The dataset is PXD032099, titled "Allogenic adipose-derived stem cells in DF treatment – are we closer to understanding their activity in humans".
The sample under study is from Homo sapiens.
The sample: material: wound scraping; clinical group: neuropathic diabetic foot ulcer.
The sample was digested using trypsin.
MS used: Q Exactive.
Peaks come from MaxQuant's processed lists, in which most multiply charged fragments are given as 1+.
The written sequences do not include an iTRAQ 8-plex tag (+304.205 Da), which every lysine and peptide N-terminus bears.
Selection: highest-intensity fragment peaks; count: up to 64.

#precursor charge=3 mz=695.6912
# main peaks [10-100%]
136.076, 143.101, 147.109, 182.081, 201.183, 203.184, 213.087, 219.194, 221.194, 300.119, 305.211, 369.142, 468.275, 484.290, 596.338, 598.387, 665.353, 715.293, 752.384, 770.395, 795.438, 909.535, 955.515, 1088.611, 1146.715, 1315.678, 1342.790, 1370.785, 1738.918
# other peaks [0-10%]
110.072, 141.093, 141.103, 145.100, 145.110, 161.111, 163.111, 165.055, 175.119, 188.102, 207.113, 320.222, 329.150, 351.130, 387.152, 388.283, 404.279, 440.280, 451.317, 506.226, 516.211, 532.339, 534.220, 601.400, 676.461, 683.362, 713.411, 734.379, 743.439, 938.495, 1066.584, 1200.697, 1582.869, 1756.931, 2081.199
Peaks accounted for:
182.081: y_1 +Y
329.150: y_2 +F
715.293: y_6
1315.678: y_9 +PAK
468.275: b_1 +Y
596.338: b_2 +Q
683.362: b_3 +S
770.395: b_4 +S
938.495: b_6 +PA
1370.785: b_7 +K
1582.869: b_9 +PD
1756.931: b_11 +SS
665.353: b_3-H2O
752.384: b_4-H2O
1738.918: b_11-H2O
440.280: a_1
1342.790: a_7
300.119: PDS internal
387.152: PDSS internal
534.220: PDSSF internal
601.400: PAK internal
136.076: imm(Y)
305.211: tag ion
Proposed peptides:
* YQSSPAKPDSSFY: 0.99
PTMs: only the fixed ones
Molecular formula: C81[13C]14H141N21[15N]2O29
Calculated mass: 2084.0676 Da
Error: -7.6 ppm
Bonds covered: 9 of 12
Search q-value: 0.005
Protein: Band 3 anion transport protein (SLC4A1, P02730)
Location: 347-359
Measured neutral mass: 2084.052 Da
Termini: one end was not made by the enzyme